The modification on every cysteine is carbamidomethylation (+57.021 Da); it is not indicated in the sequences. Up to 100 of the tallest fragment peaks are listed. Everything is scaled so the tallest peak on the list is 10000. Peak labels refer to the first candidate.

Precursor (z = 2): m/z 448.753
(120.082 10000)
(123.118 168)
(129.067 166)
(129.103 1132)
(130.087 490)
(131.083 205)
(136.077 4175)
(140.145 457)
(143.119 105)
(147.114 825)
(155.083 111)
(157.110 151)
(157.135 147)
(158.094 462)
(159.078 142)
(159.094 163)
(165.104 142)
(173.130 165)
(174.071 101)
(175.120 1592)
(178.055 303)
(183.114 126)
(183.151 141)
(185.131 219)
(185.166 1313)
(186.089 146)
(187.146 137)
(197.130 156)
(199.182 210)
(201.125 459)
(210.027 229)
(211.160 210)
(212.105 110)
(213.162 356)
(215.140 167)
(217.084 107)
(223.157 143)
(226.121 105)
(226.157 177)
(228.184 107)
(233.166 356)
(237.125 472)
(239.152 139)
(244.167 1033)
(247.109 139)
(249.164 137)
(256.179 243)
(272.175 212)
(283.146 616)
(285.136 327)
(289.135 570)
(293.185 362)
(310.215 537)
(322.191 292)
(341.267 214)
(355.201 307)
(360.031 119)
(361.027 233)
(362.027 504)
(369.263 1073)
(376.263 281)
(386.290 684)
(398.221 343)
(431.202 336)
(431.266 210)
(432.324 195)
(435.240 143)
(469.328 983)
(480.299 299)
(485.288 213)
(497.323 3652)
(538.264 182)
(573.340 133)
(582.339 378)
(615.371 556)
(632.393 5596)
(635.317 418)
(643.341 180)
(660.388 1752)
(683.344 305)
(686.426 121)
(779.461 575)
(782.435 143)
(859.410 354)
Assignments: 237.125: y2 +FA; 256.179: b2 +RV; 369.263: b3 +I; 497.323: b4 +Q; 249.164: b4(2+); 660.388: b5 +Y; 239.152: b2-NH3; 480.299: b4-NH3; 228.184: a2; 341.267: a3; 469.328: a4; 632.393: a5; 185.166: int. VI-CO; 213.162: int. VI; 120.082: immonium F; 136.077: immonium Y
Likeliest peptide: RVIQYFA - 75%
Observed mass: 895.491 Da

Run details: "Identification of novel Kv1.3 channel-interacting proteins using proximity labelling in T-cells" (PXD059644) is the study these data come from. The biological material was derived from Homo sapiens. Experimental condition: strain: Jurkat clone E6-1; material: cells; medium: RPMI-1640 with 10% FBS. Proteins were subjected to digestion with trypsin. The spectra were recorded on Q Exactive. Charge deconvolution was applied to those fragments whose charge was readable.